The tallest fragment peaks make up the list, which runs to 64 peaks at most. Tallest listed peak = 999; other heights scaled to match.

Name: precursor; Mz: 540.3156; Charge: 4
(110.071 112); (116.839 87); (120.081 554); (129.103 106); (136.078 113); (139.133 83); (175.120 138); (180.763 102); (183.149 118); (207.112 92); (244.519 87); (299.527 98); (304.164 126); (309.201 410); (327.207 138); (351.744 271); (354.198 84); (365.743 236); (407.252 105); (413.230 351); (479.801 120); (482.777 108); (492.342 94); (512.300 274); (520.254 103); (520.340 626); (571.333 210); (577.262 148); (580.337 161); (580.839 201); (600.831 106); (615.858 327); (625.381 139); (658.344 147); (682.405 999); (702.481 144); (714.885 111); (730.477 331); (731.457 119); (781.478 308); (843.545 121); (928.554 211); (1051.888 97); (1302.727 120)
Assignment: IRHLPIIDGSGAFVGLVTHR
How sure: 99%
Molecular formula: C98H160N30O25
Monoisotopic mass: 2157.2171 Da
Mass error: +7.5 ppm
Cleavages seen: 14 of 19
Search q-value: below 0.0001
Source protein: CBS domain-containing protein (C3Y92_10330, A0A4P6HNI6)
Protein positions: 33-52
Measured neutral mass: 2157.233 Da
Peak identities: immonium H = 110.071 | immonium F = 120.081 | y1 = 175.120 | b5(2+) = 309.201 | b6(2+) = 365.743 | b3 = 407.252 | y3 = 413.230 | b8(2+) = 479.801 | a4 = 492.342 | y4 = 512.300 | b4 = 520.340 | b11-H2O(2+) = 571.333 | b11(2+) = 580.337 | b11(2+) M+1 = 580.839 | y12(2+) = 600.831 | b12(2+) = 615.858 | y5 = 625.381 | y13(2+) = 658.344 | y6 = 682.405 | a6 = 702.481 | y14(2+) = 714.885 | b6 = 730.477 | y7 = 781.478 | y8 = 928.554

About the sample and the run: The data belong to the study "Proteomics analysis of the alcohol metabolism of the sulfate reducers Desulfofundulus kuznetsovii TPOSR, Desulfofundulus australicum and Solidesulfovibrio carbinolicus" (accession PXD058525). Sample details: material: cells; genotype: wild type; treatment: electron donor: ethanol; dose: 20 mM; medium: sulfate basal medium with cobalt and vitamin B12; time: mid-exponential phase. Protease: trypsin. Which instrument and fragmentation? Orbitrap Exploris 480 and HCD.